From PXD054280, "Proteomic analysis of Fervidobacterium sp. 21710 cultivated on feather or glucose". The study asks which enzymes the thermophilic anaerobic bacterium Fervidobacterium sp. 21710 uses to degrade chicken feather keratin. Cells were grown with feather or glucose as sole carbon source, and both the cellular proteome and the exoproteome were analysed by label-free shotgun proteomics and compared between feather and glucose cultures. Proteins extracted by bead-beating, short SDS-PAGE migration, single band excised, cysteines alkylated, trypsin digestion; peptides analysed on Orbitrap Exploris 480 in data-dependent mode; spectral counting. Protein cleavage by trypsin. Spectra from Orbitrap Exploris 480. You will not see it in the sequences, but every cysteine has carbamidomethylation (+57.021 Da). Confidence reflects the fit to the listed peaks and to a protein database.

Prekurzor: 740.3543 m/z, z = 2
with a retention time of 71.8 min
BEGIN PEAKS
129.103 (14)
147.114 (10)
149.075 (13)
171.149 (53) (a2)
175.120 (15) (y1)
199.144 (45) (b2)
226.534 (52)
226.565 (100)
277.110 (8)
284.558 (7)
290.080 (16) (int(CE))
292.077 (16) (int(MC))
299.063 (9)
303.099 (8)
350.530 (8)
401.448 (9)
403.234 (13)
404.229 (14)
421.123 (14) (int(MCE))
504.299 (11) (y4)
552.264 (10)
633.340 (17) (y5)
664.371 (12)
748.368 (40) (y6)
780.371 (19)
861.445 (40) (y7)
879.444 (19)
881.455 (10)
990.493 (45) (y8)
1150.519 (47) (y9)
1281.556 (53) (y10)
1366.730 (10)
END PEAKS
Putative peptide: VVMCEIDEMVVR
Confidence: 0.99
Molecular formula: C61H106N16O20S3 | Calculated mass: 1478.6931 Da | Mass error: +0.6 ppm | Intensity explained: 55% | Bond coverage: 8 of 11 | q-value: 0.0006 | Source protein: Polyamine aminopropyltransferase (speE, A0A172T3N7) | Residues: 114-125 | Measured neutral mass: 1478.694 Da | Stretches of unproven order: M9-V11